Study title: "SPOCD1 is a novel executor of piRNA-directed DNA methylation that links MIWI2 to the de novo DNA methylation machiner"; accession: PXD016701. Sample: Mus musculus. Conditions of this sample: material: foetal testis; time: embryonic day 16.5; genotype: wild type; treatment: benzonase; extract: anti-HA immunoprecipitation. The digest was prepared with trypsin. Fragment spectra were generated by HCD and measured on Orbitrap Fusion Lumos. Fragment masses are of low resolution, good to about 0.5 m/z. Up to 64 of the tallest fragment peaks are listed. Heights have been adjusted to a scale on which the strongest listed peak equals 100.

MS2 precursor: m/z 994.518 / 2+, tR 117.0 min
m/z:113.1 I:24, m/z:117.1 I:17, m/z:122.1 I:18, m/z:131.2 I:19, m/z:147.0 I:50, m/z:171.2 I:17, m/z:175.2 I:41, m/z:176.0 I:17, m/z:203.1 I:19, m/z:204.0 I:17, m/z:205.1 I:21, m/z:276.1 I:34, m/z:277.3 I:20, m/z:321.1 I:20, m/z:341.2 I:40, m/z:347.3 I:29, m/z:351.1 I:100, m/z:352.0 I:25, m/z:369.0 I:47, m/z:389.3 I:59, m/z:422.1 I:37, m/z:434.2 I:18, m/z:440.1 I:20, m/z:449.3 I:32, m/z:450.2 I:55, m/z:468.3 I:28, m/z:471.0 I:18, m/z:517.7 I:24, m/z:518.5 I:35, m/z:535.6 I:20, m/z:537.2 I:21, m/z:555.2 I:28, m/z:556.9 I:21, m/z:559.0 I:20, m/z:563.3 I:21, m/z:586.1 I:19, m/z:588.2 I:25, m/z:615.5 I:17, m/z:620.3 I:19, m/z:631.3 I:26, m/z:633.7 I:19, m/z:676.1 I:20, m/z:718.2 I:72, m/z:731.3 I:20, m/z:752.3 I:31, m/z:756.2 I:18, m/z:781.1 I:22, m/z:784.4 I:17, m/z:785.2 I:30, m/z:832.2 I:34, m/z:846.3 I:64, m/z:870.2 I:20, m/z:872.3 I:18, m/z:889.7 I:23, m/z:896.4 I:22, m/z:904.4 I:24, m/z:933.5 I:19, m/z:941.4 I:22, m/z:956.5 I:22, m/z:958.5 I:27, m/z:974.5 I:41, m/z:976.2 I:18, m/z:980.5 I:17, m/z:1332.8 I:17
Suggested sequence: (pyro)-QLGSVSTGSTLQQSLELTR - almost certain
Formula: C83H142N24O32
Theoretical neutral mass: 1987.0222 Da
Intensity explained: 42%
Bond coverage: 12 of 18
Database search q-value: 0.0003
Protein match: Gamma-tubulin complex component 2 (Tubgcp2, Q921G8)
Location: 140-158
Protein's organism: Mus musculus
Explained peaks:
y1	175.2
y2	276.1
y3	389.3
y4	518.5
y5	631.3
y6	718.2
y7	846.3
y8	974.5
y12	1332.8
b4	369.0
b5	468.3
b6	555.2
y8-H2O	956.5
b4-H2O	351.1
b5-H2O	450.2
b6-H2O	537.2
a4	341.2
a5	440.1